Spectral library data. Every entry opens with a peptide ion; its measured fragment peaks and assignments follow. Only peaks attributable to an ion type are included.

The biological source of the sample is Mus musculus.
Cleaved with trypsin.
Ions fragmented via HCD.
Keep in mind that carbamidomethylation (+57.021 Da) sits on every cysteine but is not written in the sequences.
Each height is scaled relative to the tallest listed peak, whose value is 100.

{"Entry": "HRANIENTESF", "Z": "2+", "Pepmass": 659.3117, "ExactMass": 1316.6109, "ions": [[102.055, 30, "Imm-E"], [110.072, 39, "Imm-H"], [120.081, 58, "Imm-F"], [166.086, 90, "y1"], [198.088, 13, "internal NT-H2O"], [213.087, 11, "internal TE-H2O"], [216.098, 18, "internal NT"], [231.098, 18, "internal TE"], [235.108, 16, "y2-H2O"], [244.092, 11, "internal EN"], [253.118, 100, "y2"], [277.141, 12, "b2-NH3"], [294.167, 30, "b2"], [300.119, 10, "internal TES-H2O"], [318.130, 11, "internal TES"], [361.191, 46, "b6^2+"], [409.699, 12, "b7-NH3^2+"], [418.212, 88, "b7^2+"], [459.731, 84, "b8-H2O^2+"], [468.736, 51, "b8^2+"], [479.248, 20, "b4"], [524.251, 26, "b9-H2O^2+"], [533.257, 33, "b9^2+"], [564.337, 28, "a5"], [567.768, 15, "b10-H2O^2+"], [568.265, 21, "b10-NH3^2+"], [576.773, 16, "b10^2+"], [592.333, 38, "b5"], [693.380, 13, "a6"], [721.374, 70, "b6"], [835.417, 52, "b7"], [908.473, 14, "a8"], [918.453, 19, "b8-H2O"], [936.467, 17, "b8"], [1037.512, 24, "a9"], [1065.508, 41, "b9"]]}
Certainty: 0.99

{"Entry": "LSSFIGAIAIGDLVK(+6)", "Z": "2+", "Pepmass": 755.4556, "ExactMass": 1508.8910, "ions": [[120.081, 39, "Imm-F"], [135.123, 5, "y1-H2O"], [143.118, 4, "internal IG-CO"], [153.133, 5, "y1"], [171.113, 4, "internal IG"], [173.129, 11, "a2"], [183.113, 11, "b2-H2O"], [201.124, 26, "b2"], [207.113, 12, "internal SF-CO"], [229.119, 9, "internal DL"], [233.165, 15, "internal FI-CO"], [235.108, 13, "internal SF"], [242.150, 9, "internal IGA"], [252.201, 9, "y2"], [261.160, 4, "internal FI"], [270.145, 36, "b3-H2O"], [286.140, 12, "internal IGD"], [288.156, 10, "b3"], [304.129, 15, "internal SSF-H2O"], [313.188, 12, "internal GAIA"], [322.140, 12, "internal SSF"], [357.178, 9, "internal AIGD"], [365.285, 5, "y3"], [389.218, 23, "internal FIGA"], [407.229, 18, "a4"], [417.213, 25, "b4-H2O"], [435.224, 16, "b4"], [480.313, 5, "y4"], [537.335, 29, "y5"], [650.418, 21, "y6"], [721.456, 38, "y7"], [834.543, 20, "y8"], [905.576, 14, "y9"], [962.599, 100, "y10"], [1075.684, 31, "y11"]]}
Certainty: 0.99